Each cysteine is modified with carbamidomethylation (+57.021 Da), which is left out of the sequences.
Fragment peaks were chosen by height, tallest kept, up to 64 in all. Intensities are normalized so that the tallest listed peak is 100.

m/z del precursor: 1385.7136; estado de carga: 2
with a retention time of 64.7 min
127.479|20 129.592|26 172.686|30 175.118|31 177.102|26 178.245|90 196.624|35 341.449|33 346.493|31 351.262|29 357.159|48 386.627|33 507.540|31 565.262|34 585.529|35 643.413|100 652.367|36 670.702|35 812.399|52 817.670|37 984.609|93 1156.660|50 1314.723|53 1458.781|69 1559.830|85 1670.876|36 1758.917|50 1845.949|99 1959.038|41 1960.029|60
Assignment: LGLGDPVCISAQTGSGTGDLLDLLLER (prob. 90%)
Modified residues: only the fixed ones
Elemental formula: C118H200N32O42S
Backbone bonds with an ion: 11 of 26
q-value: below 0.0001
Organism: Prevotella intermedia
Measured neutral mass: 2769.413 Da
Order not fixed by the main ion series: L1-V7, A11-Q12, G14-S15, G16-T17, G18-D19, L20-D22, L23-E26
Matched peaks:
y1+ 175.118
internal PVC 357.159
y5+ 643.413
b7+ 652.367
b8+ 812.399
y8+ 984.609
y10+ 1156.660
y12+ 1314.723
y14+ 1458.781
y15+ 1559.830
y16-NH3+ 1670.876
y17+ 1758.917
y18+ 1845.949
y19+ 1959.038
y19+ 13C 1960.029

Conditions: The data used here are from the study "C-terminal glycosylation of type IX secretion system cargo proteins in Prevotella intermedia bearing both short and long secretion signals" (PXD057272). Biological source: Prevotella intermedia ATCC 25611 = DSM 20706. Conditions of this sample: strain: ATCC 25611; medium: brain-heart infusion and tryptic soy broth with hemin, vitamin K and cysteine; time: 24 h growth. enzyme=trypsin. The measurements were made on Orbitrap Fusion Lumos.